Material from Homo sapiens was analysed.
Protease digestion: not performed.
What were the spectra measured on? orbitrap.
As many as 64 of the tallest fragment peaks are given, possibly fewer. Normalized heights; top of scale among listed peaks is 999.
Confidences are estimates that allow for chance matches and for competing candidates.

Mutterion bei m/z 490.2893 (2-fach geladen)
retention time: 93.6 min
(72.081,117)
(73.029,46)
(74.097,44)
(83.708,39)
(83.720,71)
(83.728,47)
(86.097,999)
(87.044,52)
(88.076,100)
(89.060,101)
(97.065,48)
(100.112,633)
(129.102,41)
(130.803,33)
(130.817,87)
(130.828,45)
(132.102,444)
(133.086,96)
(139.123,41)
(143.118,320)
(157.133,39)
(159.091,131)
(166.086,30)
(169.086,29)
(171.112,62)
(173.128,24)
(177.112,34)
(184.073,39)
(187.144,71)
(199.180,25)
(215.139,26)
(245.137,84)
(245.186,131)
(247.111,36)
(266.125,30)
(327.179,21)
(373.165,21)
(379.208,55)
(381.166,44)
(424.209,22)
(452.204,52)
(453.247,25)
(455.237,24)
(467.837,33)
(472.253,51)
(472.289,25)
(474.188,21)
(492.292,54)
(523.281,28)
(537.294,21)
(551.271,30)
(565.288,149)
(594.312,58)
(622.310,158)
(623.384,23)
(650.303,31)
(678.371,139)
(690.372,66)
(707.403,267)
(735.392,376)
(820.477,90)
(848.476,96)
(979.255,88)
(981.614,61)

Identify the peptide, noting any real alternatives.
* ALGHWLGLL, probability 99%

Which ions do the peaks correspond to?
immonium L/I = 86.097, y1 = 132.102, int. LG-CO = 143.118, a2 = 157.133, immonium W = 159.091, int. LG = 171.112, y2 = 245.186, b4 = 379.208, int. GHW = 381.166, a5 = 537.294, b5 = 565.288, b6 = 678.371, b7 = 735.392, a8 = 820.477, b8 = 848.476

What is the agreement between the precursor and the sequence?
By calculation the m/z is 490.2898, which means an error of -1.1 ppm.

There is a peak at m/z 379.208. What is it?
m/z 379.208 is identified as b4, representing the first 4 residues (ALGH), charge 1+.

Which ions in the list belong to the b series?
b4, b5, b6, b7 and b8.